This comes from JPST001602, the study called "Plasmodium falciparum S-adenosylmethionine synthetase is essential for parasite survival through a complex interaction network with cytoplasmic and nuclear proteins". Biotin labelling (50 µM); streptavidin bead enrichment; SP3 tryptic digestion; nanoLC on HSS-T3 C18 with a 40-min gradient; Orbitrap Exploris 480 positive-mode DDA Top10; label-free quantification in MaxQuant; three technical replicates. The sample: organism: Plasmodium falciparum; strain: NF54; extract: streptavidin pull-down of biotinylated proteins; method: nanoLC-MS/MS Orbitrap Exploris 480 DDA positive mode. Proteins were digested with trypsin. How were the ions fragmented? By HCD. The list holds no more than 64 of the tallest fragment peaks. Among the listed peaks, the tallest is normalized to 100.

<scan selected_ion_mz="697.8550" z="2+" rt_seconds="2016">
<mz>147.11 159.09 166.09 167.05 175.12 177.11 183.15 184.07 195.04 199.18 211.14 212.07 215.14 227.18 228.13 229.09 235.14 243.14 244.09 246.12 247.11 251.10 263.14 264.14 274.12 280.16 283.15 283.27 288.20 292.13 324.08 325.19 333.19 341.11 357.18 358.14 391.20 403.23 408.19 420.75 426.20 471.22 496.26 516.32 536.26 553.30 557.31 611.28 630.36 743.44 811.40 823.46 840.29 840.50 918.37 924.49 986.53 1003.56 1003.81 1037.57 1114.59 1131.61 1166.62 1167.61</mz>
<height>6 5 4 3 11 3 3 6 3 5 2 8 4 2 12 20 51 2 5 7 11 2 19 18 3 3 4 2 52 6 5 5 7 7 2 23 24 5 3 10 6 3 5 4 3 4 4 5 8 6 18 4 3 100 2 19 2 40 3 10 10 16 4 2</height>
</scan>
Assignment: NNEIILSDYWK, secure, 99%
PTMs: none
Molecular formula: C64H95N15O20
Calculated mass: 1393.6878 Da
Mass error: +5.5 ppm
Share of listed intensity explained: 22%
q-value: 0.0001
Order taken from the database: L6-S7
Matched peaks:
* 147.11 = y1+
* 333.19 = y2+
* 496.26 = y3+
* 611.28 = y4+
* 811.40 = y6+
* 924.49 = y7+
* 1037.57 = y8+
* 1166.62 = y9+
* 229.09 = b2+
* 358.14 = b3+
* 471.22 = b4+
* 212.07 = b2-NH3+
* 341.11 = b3-NH3+
* 357.18 = int. NEI
* 159.09 = imm(W)
Probable co-eluting peptide: YVQYPLNIDIR (2+, m/z 697.38): y1+ 175.12, b2+ 263.14, y2+ 288.20, b3+ 391.20, y3+ 403.23, y4+ 516.32, y5+ 630.36, y6+ 743.44, y7+ 840.50, y8+ 1003.56